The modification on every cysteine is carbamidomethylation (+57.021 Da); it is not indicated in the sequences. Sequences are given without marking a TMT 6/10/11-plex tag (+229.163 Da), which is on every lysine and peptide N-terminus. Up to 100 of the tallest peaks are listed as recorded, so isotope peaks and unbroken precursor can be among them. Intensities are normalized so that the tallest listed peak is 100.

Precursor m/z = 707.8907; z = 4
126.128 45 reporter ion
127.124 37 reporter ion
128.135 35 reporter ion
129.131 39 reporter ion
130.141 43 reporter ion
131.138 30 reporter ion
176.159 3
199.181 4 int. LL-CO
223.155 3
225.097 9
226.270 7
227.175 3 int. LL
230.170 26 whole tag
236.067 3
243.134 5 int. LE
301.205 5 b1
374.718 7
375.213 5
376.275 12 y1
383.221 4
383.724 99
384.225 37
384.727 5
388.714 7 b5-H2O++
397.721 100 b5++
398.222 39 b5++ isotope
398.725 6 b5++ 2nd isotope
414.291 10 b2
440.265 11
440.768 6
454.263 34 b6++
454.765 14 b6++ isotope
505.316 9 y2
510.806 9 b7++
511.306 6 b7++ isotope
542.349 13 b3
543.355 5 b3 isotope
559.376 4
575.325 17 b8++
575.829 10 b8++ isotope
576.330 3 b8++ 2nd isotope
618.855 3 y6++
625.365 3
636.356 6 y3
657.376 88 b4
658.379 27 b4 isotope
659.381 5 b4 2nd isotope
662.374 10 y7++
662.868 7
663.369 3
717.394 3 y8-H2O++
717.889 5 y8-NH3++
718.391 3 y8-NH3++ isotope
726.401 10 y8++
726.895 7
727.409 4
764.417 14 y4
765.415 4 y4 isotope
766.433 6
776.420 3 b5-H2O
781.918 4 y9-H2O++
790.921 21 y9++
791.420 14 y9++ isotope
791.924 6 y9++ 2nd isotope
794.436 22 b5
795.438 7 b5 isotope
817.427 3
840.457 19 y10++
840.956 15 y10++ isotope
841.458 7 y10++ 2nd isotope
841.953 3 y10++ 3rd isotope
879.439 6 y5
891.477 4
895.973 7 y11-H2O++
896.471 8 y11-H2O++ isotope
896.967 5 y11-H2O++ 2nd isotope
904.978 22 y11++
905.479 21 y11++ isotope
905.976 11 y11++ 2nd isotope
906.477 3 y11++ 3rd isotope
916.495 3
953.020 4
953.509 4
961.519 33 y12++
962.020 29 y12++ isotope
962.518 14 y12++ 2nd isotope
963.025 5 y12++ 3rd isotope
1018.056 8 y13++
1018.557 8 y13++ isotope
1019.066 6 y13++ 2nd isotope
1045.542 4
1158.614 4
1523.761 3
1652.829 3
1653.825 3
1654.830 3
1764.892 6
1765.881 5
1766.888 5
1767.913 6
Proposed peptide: AIQDHLLEVEQSKDQMEK (secure)
PTMs: only the fixed ones; Theoretical neutral mass: 2827.5358 Da; Precursor mass error: -0.8 ppm; Share of listed intensity explained: 78%; Source protein: Nucleoprotein TPR (TPR, P12270); Protein positions: 323-340; Protein's organism: Homo sapiens

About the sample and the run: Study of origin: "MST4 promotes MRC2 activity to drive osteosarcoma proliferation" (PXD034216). Species of origin: Homo sapiens. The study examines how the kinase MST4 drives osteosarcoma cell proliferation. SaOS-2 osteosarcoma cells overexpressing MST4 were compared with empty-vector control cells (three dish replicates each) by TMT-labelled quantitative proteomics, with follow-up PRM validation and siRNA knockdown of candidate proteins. Experimental condition: strain: SaOS-2; material: osteosarcoma cells; tmt mix: MST4 overexpression and empty vector control, three replicates each. Digestion of the proteins employed trypsin. The mass spectrometer used was Orbitrap Fusion, with HCD as the fragmentation method.